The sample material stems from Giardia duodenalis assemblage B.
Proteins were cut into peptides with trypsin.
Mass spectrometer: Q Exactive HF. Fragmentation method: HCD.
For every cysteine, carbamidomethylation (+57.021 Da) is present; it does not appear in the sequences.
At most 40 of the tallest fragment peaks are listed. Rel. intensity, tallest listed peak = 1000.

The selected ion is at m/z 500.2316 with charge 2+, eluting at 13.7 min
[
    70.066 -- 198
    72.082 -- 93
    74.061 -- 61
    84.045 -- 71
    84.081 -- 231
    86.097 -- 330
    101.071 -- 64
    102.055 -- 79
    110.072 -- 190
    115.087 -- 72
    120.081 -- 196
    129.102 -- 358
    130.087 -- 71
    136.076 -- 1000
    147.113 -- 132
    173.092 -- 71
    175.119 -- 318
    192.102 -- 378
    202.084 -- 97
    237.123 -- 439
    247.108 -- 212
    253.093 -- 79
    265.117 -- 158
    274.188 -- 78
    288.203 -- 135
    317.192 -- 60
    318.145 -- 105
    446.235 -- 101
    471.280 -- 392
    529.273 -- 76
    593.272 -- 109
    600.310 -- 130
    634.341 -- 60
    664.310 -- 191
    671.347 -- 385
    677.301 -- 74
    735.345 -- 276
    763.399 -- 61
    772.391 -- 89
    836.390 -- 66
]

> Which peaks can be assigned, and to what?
{"74.061": "imm T", "84.045": "imm E-H2O", "102.055": "imm E", "136.076": "imm Y", "173.092": "internal TA", "175.119": "y1", "237.123": "a2", "247.108": "b2-H2O", "265.117": "b2", "317.192": "y3", "318.145": "b3-H2O", "446.235": "y4", "529.273": "y5-CH4SO", "593.272": "y5", "600.310": "y6-CH4SO", "664.310": "y6", "671.347": "y7-CH4SO", "735.345": "y7", "772.391": "y8-CH4SO", "836.390": "y8"}

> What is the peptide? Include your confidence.
YTAAM(ox)EAAR, probability 99%

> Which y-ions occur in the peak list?
y1, y3, y4, y5, y6, y7 and y8.

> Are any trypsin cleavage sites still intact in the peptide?
Zero.